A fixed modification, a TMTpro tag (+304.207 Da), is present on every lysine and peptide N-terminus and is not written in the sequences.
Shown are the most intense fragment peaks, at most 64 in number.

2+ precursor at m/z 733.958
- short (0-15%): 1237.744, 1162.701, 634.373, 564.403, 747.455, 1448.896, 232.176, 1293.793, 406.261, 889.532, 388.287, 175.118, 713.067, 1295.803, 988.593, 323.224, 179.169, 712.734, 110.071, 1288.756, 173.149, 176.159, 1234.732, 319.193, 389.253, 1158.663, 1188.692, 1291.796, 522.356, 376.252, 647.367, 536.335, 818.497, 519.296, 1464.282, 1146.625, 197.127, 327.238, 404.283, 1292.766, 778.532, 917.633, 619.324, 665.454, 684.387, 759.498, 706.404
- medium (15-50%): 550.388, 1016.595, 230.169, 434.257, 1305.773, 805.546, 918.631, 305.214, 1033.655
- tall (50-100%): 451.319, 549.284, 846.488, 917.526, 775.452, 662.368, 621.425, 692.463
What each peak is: {"451.319": "y1", "550.388": "y2", "621.425": "y3", "692.463": "y4", "805.546": "y5", "918.631": "y6", "1033.655": "y7", "434.257": "b1", "549.284": "b2", "662.368": "b3", "775.452": "b4", "846.488": "b5", "917.526": "b6", "1016.595": "b7", "406.261": "a1", "634.373": "a3", "747.455": "a4", "818.497": "a5", "889.532": "a6", "988.593": "a7", "305.214": "intact tag"}
Suggested sequence: EDLLAAVK
Confidence in the match: 0.99
Elemental formula: C54[13C]14H117N11[15N]4O19 | Theoretical neutral mass: 1465.9001 Da | Backbone bonds with an ion: 7 of 7 | Species: Mus musculus | Measured neutral mass: 1465.901 Da | Residues whose order the peaks leave open: none

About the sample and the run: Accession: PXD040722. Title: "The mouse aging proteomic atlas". Sample from Mus musculus. The sample: strain: C57BL/6J; genotype: wild type; mixed in run: ages 6, 15, 24 and 30 months. The peptides result from digestion with trypsin. Spectra were acquired on Orbitrap Fusion Lumos.